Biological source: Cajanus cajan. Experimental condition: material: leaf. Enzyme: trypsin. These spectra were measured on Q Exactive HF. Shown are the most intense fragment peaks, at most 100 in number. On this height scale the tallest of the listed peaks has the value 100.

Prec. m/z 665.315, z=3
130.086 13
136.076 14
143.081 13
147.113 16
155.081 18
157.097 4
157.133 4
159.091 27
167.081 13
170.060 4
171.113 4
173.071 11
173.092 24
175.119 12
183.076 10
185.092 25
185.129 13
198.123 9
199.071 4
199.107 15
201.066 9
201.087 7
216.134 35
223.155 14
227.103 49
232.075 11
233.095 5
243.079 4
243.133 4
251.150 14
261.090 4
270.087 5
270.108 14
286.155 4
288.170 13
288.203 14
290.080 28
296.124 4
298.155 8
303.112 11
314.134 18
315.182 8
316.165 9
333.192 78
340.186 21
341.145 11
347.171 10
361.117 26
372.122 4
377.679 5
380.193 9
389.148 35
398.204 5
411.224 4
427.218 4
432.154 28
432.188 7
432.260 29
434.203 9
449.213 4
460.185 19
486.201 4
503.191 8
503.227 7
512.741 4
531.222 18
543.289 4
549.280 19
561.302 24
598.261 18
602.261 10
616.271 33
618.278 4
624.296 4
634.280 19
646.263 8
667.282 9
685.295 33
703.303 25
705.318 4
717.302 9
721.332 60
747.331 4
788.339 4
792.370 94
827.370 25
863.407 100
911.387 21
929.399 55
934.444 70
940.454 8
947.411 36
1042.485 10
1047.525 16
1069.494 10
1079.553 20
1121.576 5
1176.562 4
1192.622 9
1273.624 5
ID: EASKW(+31.99)SPELAAAC(+57.02)EVWK (prob. 90%)
Modified residues: dioxidation on W5 and carbamidomethylation on C13 | Molecular formula: C88H132N22O29S | Theoretical neutral mass: 1992.9251 Da | Bonds covered: 12 of 16 | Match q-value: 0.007 | Neutral mass: 1992.923 Da | Order taken from the database: E1-A2, S3-W5, S6-P7
Ions assigned:
- 130.086: y1-NH3
- 143.081: internal AA
- 147.113: y1
- 157.097: internal SP-CO
- 157.133: internal LA-CO
- 159.091: W immonium
- 167.081: internal SP-H2O
- 173.092: a2
- 183.076: b2-H2O
- 185.092: internal SP
- 185.129: internal LA
- 198.123: internal SK-H2O
- 199.107: internal PE-CO
- 201.087: b2
- 216.134: internal SK
- 227.103: internal PE
- 232.075: internal AC(+57.02)
- 243.133: internal EL
- 270.108: b3-H2O
- 286.155: internal VW
- 290.080: internal C(+57.02)E
- 296.124: internal SPE-H2O
- 303.112: internal AAC(+57.02)
- 314.134: internal SPE
- 315.182: y2-H2O
- 316.165: y2-NH3
- 333.192: y2
- 340.186: internal PEL
- 347.171: internal KW(+31.99)
- 361.117: internal AC(+57.02)E
- 389.148: internal C(+57.02)EV
- 398.204: b4-H2O
- 411.224: internal PELA
- 427.218: internal SPEL
- 432.154: internal AAC(+57.02)E
- 432.260: y3
- 434.203: internal SKW(+31.99)
- 460.185: internal AC(+57.02)EV
- 543.289: y4-H2O
- 561.302: y4
- 616.271: b5-H2O
- 634.280: b5
- 703.303: b6-H2O
- 721.332: y5
- 792.370: y6
- 863.407: y7
- 929.399: b8-H2O
- 934.444: y8
- 947.411: b8
- 1042.485: b9-H2O
- 1047.525: y9
- 1176.562: y10